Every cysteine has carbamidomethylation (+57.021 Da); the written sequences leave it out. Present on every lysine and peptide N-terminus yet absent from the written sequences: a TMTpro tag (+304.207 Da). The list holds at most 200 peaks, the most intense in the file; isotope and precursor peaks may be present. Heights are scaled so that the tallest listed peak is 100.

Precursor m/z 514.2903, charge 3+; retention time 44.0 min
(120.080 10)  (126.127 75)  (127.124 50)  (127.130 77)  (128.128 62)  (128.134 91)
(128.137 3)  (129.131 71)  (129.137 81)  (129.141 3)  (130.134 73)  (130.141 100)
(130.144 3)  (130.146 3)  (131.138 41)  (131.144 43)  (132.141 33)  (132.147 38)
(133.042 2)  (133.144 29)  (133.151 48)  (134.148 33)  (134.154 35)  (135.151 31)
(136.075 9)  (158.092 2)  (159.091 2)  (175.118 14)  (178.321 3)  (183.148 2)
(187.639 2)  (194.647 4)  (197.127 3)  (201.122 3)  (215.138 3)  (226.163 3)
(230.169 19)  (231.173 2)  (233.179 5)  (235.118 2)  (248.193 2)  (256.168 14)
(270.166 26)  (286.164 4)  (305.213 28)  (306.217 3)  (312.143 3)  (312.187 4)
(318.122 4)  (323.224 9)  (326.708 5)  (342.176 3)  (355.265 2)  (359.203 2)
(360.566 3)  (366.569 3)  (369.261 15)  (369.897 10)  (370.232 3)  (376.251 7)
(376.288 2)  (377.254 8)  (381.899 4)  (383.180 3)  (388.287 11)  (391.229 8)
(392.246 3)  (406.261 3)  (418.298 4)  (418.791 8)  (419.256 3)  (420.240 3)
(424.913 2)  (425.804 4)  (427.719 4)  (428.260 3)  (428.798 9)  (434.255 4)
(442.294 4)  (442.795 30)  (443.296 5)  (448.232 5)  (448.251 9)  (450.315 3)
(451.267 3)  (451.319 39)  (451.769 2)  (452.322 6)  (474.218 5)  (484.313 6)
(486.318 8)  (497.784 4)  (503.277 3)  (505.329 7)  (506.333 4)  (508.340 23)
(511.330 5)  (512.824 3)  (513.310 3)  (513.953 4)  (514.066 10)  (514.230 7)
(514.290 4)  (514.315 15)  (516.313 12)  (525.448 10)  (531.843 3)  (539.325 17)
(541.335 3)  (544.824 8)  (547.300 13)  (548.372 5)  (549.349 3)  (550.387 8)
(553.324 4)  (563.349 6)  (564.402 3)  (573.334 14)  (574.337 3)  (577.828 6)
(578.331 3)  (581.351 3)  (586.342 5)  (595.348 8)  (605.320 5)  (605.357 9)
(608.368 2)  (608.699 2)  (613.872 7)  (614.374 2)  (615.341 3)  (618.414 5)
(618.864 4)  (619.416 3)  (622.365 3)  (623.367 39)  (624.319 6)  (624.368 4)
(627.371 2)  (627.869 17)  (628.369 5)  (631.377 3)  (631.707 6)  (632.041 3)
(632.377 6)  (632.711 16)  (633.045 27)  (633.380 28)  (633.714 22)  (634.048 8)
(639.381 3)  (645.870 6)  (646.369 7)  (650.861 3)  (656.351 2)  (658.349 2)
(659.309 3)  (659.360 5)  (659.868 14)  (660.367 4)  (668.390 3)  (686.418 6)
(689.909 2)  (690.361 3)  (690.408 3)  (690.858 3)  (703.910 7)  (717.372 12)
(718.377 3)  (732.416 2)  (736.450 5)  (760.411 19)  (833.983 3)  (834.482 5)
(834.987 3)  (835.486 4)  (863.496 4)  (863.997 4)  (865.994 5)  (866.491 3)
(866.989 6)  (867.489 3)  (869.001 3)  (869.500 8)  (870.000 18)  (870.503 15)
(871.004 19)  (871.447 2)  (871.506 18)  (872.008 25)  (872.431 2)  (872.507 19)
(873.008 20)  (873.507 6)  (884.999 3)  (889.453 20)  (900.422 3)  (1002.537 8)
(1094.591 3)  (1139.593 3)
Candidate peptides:
#1 PHLENVVLCR (0.99)
Molecular formula: C61[13C]7H114N18[15N]2O18S | Monoisotopic mass: 1539.8516 Da | Precursor error: -1.7 ppm | Bond coverage: 8 of 9 | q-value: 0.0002 | Source protein: Origin recognition complex subunit 5 (ORC5, O43913) | Order taken from the database: L8-C9
Labelled peaks: 126.127 tag reporter, 127.124 tag reporter, 127.130 tag reporter, 128.128 tag reporter, 128.134 tag reporter, 128.137 tag reporter, 129.131 tag reporter, 129.137 tag reporter, 129.141 tag reporter, 130.134 tag reporter, 130.141 tag reporter, 130.144 tag reporter, 130.146 tag reporter, 131.138 tag reporter, 131.144 tag reporter, 132.141 tag reporter, 132.147 tag reporter, 133.042 imm C(cam), 133.144 tag reporter, 133.151 tag reporter, 134.148 tag reporter, 134.154 tag reporter, 135.151 tag reporter, 158.092 y(1)-NH3, 175.118 y(1), 270.166 b(2)^2+, 305.213 intact tag, 306.217 intact tag iso1, 318.122 y(2)-NH3, 326.708 b(3)^2+, 391.229 b(4)^2+, 448.232 y(3), 448.251 b(5)^2+, 497.784 b(6)^2+, 511.330 a(2), 514.290 p^3+, 539.325 b(2), 547.300 y(4), 595.348 b(8)-NH3^2+, 646.369 y(5), 760.411 y(6), 871.447 y(7)-H2O, 872.431 y(7)-NH3, 889.453 y(7), 1002.537 y(8), 1139.593 y(9)

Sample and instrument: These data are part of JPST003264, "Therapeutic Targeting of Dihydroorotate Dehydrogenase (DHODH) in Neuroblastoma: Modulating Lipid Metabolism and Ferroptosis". Sample origin: Homo sapiens. The proteins had been digested by trypsin. Fragmentation by HCD; spectra measured on Orbitrap Fusion Lumos.